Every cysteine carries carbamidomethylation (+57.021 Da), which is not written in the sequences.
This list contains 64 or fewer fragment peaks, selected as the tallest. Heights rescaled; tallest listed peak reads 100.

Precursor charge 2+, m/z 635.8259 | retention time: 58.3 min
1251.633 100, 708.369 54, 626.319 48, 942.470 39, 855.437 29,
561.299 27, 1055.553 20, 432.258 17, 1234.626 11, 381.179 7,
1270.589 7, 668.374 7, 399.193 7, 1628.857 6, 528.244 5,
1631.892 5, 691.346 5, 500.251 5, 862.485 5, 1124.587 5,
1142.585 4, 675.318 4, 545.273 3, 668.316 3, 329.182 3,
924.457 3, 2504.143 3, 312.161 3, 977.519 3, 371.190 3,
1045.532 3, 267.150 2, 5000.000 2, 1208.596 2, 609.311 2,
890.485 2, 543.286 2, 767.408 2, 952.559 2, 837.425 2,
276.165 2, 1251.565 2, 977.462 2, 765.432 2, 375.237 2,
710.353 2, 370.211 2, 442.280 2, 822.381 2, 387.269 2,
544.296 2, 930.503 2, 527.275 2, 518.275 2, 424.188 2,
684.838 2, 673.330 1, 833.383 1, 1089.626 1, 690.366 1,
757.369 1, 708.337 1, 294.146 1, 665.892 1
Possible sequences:
1. QSLSFFEGVTR (almost certain)
Elemental formula: C57H87N15O18
Calculated mass: 1269.6354 Da
Mass error: +1.5 ppm
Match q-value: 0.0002
Precursor neutral mass: 1269.637 Da
Residues the ladder does not order: T10-R11
Fragment ions: 276.165 y2; 312.161 b3-NH3; 329.182 b3; 375.237 y3; 399.193 b4-NH3; 424.188 internal FFE; 432.258 y4; 543.286 y5-H2O; 545.273 b5-H2O; 561.299 y5; 690.366 y6-H2O; 691.346 y6-NH3; 708.369 y6; 710.353 b6; 837.425 y7-H2O; 855.437 y7; 924.457 y8-H2O; 942.470 y8; 977.462 b9-H2O; 1055.553 y9; 1124.587 y10-H2O; 1142.585 y10

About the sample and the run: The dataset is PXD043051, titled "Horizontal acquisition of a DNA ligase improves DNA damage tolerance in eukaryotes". Species sampled: Adineta vaga. The sample: material: whole animal soluble protein extract. Enzymatic digestion was performed using trypsin. Acquisition was done on timsTOF Pro.